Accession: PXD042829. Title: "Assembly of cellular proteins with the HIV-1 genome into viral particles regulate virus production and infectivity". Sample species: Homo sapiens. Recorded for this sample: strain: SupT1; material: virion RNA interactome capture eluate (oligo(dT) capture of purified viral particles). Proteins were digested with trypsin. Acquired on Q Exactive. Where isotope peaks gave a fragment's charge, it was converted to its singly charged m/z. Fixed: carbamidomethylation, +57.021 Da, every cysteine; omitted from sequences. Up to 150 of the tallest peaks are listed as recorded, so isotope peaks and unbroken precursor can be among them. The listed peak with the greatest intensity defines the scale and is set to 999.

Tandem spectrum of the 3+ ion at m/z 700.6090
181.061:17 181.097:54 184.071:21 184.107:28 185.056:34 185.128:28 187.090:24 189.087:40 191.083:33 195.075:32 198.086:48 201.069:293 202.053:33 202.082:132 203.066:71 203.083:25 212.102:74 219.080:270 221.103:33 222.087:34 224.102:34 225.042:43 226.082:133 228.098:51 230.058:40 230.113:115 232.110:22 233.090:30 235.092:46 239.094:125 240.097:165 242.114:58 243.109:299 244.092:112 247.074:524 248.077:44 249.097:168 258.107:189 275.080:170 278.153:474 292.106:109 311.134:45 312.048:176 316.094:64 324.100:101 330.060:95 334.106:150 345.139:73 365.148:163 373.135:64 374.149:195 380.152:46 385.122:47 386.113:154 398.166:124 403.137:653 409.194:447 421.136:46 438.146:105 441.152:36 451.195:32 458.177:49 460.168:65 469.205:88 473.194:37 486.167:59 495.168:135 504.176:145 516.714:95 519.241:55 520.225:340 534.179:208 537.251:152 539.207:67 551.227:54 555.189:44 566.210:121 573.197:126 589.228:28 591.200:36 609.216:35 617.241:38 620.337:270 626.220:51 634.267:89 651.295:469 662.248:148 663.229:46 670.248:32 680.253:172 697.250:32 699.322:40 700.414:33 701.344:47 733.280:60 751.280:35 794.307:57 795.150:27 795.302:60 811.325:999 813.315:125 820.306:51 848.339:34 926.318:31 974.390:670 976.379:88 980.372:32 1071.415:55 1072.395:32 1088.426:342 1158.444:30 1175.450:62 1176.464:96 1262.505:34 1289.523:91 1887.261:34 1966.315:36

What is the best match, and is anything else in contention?
MDSSTSAASSSNYCNQMMK - very strong, 99%

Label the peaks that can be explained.
y6 at 811.325, y7 at 974.390, int(CNQ) at 403.137, b2 at 247.074, y2 at 278.153, y5 at 651.295, y3 at 409.194, y8 at 1088.426, y4-NH3 at 520.225, int(NQ) at 243.109, a2 at 219.080, int(CNQM) at 534.179, int(NQM) at 374.149, b7 at 680.253, int(CN) at 275.080, int(SNY) at 365.148, y4 at 537.251, b3 at 334.106, b7-H2O at 662.248, b5-H2O at 504.176, int(SN) at 202.082, int(SAA) at 230.113, int(NYC) at 438.146, int(YC) at 324.100, y5-NH3 at 634.267, y18-NH3 2+ at 976.379, int(SAA-H2O) at 212.102, int(DS) at 203.066, b3-H2O at 316.094, y9 at 1175.450, b8-H2O at 733.280, y6-NH3 at 794.307, y4-H2O at 519.241, y8-NH3 at 1071.415, b9-H2O at 820.306, b4 at 421.136, b2 M+1 at 248.077, int(ST) at 189.087, b6-H2O at 591.200, b6 at 609.216, int(DS-H2O) at 185.056, y10 at 1262.505, y9-NH3 at 1158.444, int(SN) M+1 at 203.083, int(SN-H2O) at 184.071

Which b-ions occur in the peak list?
b2, b3, b4, b6 and b7.

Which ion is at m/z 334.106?
m/z 334.106 is assigned as b3, that is, the first 3 residues (MDS), charge 1+.